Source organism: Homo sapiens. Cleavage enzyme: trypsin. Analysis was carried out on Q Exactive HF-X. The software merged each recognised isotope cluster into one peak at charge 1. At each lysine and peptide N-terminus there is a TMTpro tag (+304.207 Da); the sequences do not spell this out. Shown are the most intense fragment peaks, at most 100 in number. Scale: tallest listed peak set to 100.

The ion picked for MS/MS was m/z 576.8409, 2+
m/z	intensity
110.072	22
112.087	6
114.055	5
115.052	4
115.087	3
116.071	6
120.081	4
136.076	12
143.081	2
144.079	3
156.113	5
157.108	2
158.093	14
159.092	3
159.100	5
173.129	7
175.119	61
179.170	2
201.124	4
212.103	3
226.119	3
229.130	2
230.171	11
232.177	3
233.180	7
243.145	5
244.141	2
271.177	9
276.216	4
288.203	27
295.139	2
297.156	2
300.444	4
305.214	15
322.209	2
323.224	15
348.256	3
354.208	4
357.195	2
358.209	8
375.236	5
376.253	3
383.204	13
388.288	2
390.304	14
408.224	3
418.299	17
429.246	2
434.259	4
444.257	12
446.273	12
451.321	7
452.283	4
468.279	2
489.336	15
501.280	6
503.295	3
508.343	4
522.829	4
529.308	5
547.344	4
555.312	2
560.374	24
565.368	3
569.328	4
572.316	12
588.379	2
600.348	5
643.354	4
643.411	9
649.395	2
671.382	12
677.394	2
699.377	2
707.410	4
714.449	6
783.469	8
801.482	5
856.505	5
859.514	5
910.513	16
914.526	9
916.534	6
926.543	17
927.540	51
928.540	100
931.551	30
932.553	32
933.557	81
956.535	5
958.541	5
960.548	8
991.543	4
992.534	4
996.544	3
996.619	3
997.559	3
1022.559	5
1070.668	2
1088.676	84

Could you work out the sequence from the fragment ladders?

The 2+ precursor ion, m/z 576.8409, has neutral mass 1151.667 Da.

y series, read from the C-terminus, starting from water plus a proton (19.018):
y1 175.119: +156.101 = R
y2 288.203: +113.084 = L/I
y3 375.236: +87.033 = S
y4 446.273: +71.037 = A
Delta mass, final y ion to intact peptide (MH+): 706.40 = residues not identified by this step

From the N-terminus, the b series, with one proton (1.007) as its origin:
b1 418.299: +417.292 = L/I with the terminal +304.21
b2 489.336: +71.037 = A
b3 560.374: +71.038 = A
b4 707.410: +147.036 = M(+15.99)

Peptide match LAAM[Oxidation]ASIR; calc. mass 1151.666 Da. The mass differences alone cannot distinguish L from I.

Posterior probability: 99%
What each peak is:
| m/z | ion |
|---|---|
| 112.087 | imm R-17 |
| 157.108 | y1-18 |
| 158.093 | y1-17 |
| 175.119 | y1 |
| 271.177 | y2-17 |
| 288.203 | y2 |
| 297.156 | y5^2 |
| 305.214 | whole tag |
| 358.209 | y3-17 |
| 375.236 | y3 |
| 390.304 | a1 |
| 418.299 | b1 |
| 429.246 | y4-17 |
| 446.273 | y4 |
| 489.336 | b2 |
| 529.308 | y5-64 |
| 560.374 | b3 |
| 600.348 | y6-64 |
| 643.411 | b4-64 |
| 671.382 | y7-64 |
| 707.410 | b4 |
| 714.449 | b5-64 |
| 801.482 | b6-64 |
| 960.548 | b7-18 |